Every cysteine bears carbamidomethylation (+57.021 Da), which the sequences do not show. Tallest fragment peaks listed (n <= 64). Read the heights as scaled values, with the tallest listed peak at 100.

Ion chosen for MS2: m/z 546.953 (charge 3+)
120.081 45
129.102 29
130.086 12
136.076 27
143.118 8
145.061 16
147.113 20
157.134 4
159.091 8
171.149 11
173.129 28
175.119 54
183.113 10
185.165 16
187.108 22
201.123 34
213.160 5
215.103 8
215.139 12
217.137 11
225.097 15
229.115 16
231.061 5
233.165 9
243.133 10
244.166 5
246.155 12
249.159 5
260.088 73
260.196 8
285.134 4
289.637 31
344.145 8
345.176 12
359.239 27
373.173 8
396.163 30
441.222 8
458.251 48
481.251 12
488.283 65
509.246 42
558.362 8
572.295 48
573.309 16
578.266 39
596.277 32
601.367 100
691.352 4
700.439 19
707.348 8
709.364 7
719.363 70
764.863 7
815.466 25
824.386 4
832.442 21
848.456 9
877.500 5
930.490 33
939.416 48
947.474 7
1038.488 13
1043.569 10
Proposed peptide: HSGNISLDDVIEIAR
Assignment confidence: very high, 99%
Elemental formula: C69H115N21O25 | Calculated monoisotopic mass: 1637.8373 Da | Explained intensity: 58% | Bond coverage: 12 of 14 | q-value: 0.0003 | Stretches of unproven order: H1-S2, G3-N4
Fragment assignments: 601.367 = y5 | 488.283 = y4 | 175.119 = y1 | 939.416 = b9 | 509.246 = b5 | 578.266 = b6-H2O | 201.123 = IS internal | 930.490 = y8 | 596.277 = b6 | 289.637 = b6-H2O++ | 396.163 = b4 | 173.129 = IS-CO internal | 359.239 = y3 | 815.466 = y7 | 187.108 = DV-CO internal | 700.439 = y6 | 145.061 = SG internal | 185.165 = VI-CO internal | 225.097 = b2 | 1038.488 = b10 | 246.155 = y2 | 481.251 = a5 | 215.139 = IE-CO internal | 183.113 = IS-H2O internal | 243.133 = IE internal | 1043.569 = y9 | 344.145 = LDD internal | 215.103 = DV internal | 709.364 = b7 | 213.160 = VI internal | 231.061 = DD internal | 691.352 = b7-H2O | 824.386 = b8

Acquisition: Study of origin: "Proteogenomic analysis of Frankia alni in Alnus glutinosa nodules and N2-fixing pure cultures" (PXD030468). Conditions of this sample: organism: Frankia alni; strain: ACN14a. Peptides were generated by digestion with trypsin. Which instrument? Q Exactive HF.